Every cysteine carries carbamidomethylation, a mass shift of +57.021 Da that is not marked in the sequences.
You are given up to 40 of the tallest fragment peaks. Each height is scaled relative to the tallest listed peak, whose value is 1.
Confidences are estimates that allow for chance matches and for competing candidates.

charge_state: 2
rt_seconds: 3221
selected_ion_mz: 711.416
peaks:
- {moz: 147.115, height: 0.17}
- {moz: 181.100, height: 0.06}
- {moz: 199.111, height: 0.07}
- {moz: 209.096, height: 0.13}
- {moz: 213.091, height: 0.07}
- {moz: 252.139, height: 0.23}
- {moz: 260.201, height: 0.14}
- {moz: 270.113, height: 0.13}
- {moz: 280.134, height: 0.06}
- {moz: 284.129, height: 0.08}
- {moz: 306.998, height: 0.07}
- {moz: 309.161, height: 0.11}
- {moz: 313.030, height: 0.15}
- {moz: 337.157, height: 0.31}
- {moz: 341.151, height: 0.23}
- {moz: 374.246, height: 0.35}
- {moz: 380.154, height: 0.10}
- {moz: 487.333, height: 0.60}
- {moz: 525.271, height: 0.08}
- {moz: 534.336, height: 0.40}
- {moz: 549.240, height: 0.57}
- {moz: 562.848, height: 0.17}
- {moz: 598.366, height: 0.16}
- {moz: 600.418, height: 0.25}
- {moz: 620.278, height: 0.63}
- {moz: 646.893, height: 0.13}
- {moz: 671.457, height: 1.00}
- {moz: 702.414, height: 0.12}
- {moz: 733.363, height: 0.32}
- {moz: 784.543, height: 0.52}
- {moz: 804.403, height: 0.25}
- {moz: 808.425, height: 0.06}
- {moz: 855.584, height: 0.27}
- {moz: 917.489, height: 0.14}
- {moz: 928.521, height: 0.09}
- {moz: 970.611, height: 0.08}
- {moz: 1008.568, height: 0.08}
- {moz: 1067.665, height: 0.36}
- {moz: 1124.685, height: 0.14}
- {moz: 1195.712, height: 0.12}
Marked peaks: none
Candidates, best first: unidentified
Observed mass: 1420.817 Da

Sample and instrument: Source organism: Homo sapiens. Peptides were generated by digestion with trypsin. Fragmentation technique: HCD.